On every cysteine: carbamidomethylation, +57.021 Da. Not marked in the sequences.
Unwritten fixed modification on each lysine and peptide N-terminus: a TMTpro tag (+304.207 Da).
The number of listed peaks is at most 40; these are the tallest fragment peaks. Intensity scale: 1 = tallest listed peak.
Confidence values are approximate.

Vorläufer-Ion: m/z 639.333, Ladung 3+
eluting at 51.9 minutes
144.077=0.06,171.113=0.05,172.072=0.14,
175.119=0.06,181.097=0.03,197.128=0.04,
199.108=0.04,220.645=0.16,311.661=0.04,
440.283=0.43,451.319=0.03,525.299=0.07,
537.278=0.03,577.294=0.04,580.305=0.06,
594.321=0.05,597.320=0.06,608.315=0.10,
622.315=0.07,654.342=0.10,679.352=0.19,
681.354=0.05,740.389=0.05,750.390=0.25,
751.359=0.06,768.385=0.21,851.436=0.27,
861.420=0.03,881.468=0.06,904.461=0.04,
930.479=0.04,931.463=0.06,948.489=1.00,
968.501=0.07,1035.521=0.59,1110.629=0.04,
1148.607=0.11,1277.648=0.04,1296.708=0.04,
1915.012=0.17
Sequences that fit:
1. NGYELSPTAAANFTR	99%
Formula: C78[13C]7H131N21[15N]2O27
Share of listed intensity explained: 67%
Bond coverage: 10 of 14
Source protein: Proteasome subunit beta type-2 (Psmb2, P40307)
Position in protein: 71-85
Species: Rattus norvegicus
Observed mass: 1914.977 Da
Matched peaks: internal-PT-CO 171.113, y1 175.119, internal-PT-H2O 181.097, internal-PT 199.108, y4 537.278, y5 608.315, b3-NH3 622.315, y6 679.352, a4 740.389, y7 750.390, b4-NH3 751.359, b4 768.385, y8 851.436, b5 881.468, y9-H2O 930.479, y9-NH3 931.463, y9 948.489, b6 968.501, y10 1035.521, y11 1148.607, y12 1277.648

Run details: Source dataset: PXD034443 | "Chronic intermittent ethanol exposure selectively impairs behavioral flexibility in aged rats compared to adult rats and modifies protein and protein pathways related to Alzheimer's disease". Sampled organism(s): Rattus norvegicus. Sample details: material: hippocampus; time: aged (70 weeks old at start); tmt mix: ethanol gavage and water gavage rats; fraction: 2. Digestion protease: trypsin. Recorded on Q Exactive HF.